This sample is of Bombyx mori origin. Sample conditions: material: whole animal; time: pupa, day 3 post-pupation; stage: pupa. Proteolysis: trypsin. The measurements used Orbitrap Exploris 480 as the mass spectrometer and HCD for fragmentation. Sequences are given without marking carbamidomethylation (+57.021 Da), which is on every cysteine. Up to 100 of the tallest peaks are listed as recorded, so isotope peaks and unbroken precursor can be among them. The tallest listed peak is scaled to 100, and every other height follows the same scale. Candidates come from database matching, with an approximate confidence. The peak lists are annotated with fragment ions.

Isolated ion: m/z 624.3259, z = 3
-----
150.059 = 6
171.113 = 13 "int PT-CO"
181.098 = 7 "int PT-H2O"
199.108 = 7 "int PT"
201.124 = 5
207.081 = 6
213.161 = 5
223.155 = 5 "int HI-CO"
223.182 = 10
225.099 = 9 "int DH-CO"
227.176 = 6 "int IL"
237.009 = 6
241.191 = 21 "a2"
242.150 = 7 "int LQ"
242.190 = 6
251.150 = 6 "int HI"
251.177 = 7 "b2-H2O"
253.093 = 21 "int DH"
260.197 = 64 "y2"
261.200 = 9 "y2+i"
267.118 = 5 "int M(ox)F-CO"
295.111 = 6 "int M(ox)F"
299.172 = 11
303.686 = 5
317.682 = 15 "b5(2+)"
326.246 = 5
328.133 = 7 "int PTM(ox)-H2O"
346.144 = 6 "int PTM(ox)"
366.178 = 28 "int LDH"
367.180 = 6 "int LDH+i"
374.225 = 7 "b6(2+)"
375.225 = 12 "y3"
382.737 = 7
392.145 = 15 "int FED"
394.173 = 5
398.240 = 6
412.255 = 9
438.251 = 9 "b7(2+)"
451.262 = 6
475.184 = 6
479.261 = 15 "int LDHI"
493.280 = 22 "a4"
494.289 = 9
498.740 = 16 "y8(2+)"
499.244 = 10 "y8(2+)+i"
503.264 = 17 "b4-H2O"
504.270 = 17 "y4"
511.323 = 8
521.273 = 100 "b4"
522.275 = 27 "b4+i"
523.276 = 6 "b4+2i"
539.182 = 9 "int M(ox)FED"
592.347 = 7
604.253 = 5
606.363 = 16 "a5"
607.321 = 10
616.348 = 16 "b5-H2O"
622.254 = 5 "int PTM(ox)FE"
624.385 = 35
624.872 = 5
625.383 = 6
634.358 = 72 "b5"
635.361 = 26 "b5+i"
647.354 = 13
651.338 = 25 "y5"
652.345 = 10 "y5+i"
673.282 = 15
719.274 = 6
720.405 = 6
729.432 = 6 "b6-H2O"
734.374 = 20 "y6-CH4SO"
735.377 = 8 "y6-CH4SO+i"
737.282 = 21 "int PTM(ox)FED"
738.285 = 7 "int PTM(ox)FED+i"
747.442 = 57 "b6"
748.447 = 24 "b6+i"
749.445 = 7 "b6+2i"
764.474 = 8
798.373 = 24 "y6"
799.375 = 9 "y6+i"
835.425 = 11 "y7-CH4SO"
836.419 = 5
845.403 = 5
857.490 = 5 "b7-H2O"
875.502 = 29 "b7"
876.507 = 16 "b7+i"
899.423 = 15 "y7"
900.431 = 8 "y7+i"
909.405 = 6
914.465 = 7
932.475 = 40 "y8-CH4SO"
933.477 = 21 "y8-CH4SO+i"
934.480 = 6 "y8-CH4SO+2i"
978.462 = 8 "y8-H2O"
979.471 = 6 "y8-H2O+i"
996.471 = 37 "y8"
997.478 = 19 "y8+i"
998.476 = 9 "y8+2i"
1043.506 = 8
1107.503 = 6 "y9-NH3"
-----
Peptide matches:
#1 (ac)-LLDHILQPTM(ox)FEDIK	0.70